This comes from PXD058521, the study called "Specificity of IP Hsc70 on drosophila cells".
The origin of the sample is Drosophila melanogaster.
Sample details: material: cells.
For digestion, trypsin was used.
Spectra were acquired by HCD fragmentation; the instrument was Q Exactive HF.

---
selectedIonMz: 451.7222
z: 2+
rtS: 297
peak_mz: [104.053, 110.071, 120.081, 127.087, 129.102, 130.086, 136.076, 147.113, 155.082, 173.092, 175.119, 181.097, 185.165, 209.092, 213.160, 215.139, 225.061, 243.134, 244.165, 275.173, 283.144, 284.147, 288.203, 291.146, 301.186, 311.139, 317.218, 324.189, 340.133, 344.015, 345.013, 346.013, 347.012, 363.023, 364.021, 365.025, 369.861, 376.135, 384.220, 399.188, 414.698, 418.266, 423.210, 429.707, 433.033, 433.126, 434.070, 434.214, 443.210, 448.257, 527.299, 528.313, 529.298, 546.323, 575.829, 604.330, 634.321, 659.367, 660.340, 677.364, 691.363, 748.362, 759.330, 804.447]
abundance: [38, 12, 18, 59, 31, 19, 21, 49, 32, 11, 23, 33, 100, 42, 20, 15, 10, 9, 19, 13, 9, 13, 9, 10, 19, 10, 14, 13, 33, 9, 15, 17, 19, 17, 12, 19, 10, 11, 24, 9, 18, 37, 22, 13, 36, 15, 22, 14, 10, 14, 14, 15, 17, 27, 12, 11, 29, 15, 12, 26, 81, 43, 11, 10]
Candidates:
  GPNGEFGPK (99%)
Chemical formula: C40H59N11O13; Calculated monoisotopic mass: 901.4294 Da; Explained intensity: 27%; Source protein: Viking, isoform A (vkg, Q9VMV5); Order not shown by the fragments: G4-E5
Ions assigned:
120.081	imm F
127.087	a2
129.102	y1-H2O
130.086	y1-NH3
147.113	y1
155.082	b2
244.165	y2
301.186	y3
414.698	y8-NH3++
423.210	y8++
443.210	p-NH3++
448.257	y4
634.321	y6
748.362	y7